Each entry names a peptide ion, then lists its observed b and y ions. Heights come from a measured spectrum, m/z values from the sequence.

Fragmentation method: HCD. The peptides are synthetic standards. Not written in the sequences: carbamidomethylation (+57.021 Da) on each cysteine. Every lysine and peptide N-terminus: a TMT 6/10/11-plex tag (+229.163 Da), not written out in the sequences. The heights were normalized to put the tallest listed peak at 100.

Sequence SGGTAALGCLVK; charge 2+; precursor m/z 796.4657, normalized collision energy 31
```
[317.202, 23%] b1,
[374.224, 11%] b2,
[376.276, 100%] y1,
[431.245, 12%] b3,
[475.344, 28%] y2,
[532.293, 19%] b4,
[588.428, 12%] y3,
[603.330, 30%] b5,
[674.367, 45%] b6,
[748.459, 10%] y4,
[787.451, 98%] b7,
[805.480, 51%] y5,
[844.473, 12%] b8,
[918.564, 19%] y6,
[989.602, 14%] y7,
[1004.503, 11%] b9,
[1060.639, 7%] y8,
[1117.587, 13%] b10,
[1161.686, 3%] y9,
[1216.656, 14%] b11,
[1218.708, 3%] y10,
[1275.729, 6%] y11
```

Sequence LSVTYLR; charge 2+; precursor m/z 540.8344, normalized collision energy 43
```
[175.119, 100%] y1,
[288.203, 7%] y2,
[343.254, 26%] b1,
[430.286, 44%] b2,
[451.266, 7%] y3,
[529.355, 46%] b3,
[552.314, 6%] y4,
[630.402, 78%] b4,
[651.382, 5%] y5,
[738.414, 19%] y6,
[793.466, 17%] b5
```

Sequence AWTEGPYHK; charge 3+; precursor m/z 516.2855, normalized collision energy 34
```
[257.171, 99%] y2 2+,
[301.207, 12%] b1,
[338.703, 8%] y3 2+,
[376.276, 100%] y1,
[387.229, 26%] y4 2+,
[415.740, 68%] y5 2+,
[480.261, 4%] y6 2+,
[487.287, 14%] b2,
[513.335, 94%] y2,
[530.785, 4%] y7 2+,
[586.290, 6%] b8 2+,
[588.334, 21%] b3,
[623.825, 6%] y8 2+,
[676.398, 21%] y3,
[717.377, 36%] b4,
[773.451, 7%] y4,
[774.398, 70%] b5,
[830.472, 7%] y5,
[871.451, 2%] b6,
[959.515, 2%] y6,
[1034.514, 16%] b7
```

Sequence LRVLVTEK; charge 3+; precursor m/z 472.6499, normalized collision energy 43
```
[250.181, 70%] b2 2+,
[253.163, 7%] y2 2+,
[299.716, 13%] b3 2+,
[343.254, 27%] b1,
[356.258, 20%] b4 2+,
[376.276, 100%] y1,
[405.792, 10%] b5 2+,
[456.316, 9%] b6 2+,
[499.355, 9%] b2,
[505.318, 56%] y2,
[520.837, 16%] b7 2+,
[537.348, 4%] y7 2+,
[598.424, 6%] b3,
[606.366, 93%] y3,
[705.434, 28%] y4,
[711.508, 10%] b4,
[810.576, 6%] b5,
[818.518, 9%] y5,
[917.587, 6%] y6,
[1040.667, 6%] b7
```